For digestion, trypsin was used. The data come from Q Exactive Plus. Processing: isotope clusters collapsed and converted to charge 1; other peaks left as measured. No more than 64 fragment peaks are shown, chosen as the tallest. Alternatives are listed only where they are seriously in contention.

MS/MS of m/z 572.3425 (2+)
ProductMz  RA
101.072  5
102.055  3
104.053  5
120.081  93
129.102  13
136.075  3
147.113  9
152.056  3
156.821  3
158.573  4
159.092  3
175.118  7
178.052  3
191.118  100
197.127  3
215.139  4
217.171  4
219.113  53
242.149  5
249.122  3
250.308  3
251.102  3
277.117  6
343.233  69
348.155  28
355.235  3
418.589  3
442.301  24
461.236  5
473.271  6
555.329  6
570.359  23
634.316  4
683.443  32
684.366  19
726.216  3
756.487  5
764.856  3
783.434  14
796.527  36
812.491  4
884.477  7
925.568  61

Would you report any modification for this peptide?
The answer is no.

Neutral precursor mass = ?
Taking the proton mass 1.00728 off the m/z and then multiplying by 2 gives 1142.670 Da.

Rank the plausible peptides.
AFELIQVPVK
Confidence in the match: 0.99

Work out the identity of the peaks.
147.113 (y1), 343.233 (y3), 442.301 (y4), 570.359 (y5), 683.443 (y6), 796.527 (y7), 925.568 (y8), 219.113 (b2), 348.155 (b3), 461.236 (b4), 129.102 (y1-H2O), 684.366 (b6-H2O), 783.434 (b7-H2O), 191.118 (a2), 197.127 (int(VP)), 242.149 (int(IQ)), 249.122 (int(FE-CO)), 277.117 (int(FE)), 355.235 (int(LIQ)), 101.072 (imm(Q)), 102.055 (imm(E)), 120.081 (imm(F))

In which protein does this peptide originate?
Lipopolysaccharide glucosyltransferase WaaG (waaG, P25740), residues 48 to 57.

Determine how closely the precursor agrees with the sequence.
Theoretical m/z 572.3422; mass error +0.4 ppm.

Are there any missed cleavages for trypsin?
Zero missed sites.